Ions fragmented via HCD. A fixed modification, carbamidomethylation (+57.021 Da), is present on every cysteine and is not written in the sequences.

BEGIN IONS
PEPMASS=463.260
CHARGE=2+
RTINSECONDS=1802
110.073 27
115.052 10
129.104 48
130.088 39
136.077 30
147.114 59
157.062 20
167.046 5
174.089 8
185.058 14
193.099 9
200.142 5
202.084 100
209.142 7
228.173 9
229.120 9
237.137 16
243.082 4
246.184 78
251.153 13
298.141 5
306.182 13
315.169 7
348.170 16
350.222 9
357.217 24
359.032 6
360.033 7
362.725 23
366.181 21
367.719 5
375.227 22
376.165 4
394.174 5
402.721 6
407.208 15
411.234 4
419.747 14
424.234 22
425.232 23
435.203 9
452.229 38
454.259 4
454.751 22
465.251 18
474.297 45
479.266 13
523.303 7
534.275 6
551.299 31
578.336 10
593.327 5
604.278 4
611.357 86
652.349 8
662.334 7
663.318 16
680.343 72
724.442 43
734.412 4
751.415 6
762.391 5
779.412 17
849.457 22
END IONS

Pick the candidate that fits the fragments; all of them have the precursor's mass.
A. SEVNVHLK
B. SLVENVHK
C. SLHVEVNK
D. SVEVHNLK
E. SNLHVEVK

It's E: SNLHVEVK.

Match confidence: 0.99
Peak assignments:
ion	m/z
Imm-H	110.073
y1-H2O	129.104
y1-NH3	130.088
y1	147.114
a2	174.089
b2-NH3	185.058
b2	202.084
int. HV-CO	209.142
y2-H2O	228.173
int. VE	229.120
int. HV	237.137
y2	246.184
int. LH	251.153
b3-NH3	298.141
y5++	306.182
b3	315.169
int. HVE-H2O	348.170
int. LHV	350.222
y3-H2O	357.217
y6++	362.725
int. HVE	366.181
y3	375.227
y7-NH3++	411.234
y7++	419.747
a4	424.234
b4-NH3	435.203
b4	452.229
precursor-H2O++	454.259
precursor-NH3++	454.751
int. HVEV	465.251
y4	474.297
int. LHVE	479.266
a5	523.303
b5-NH3	534.275
b5	551.299
y5	611.357
a6	652.349
b6-H2O	662.334
b6-NH3	663.318
b6	680.343
y6	724.442
a7	751.415
b7-NH3	762.391
b7	779.412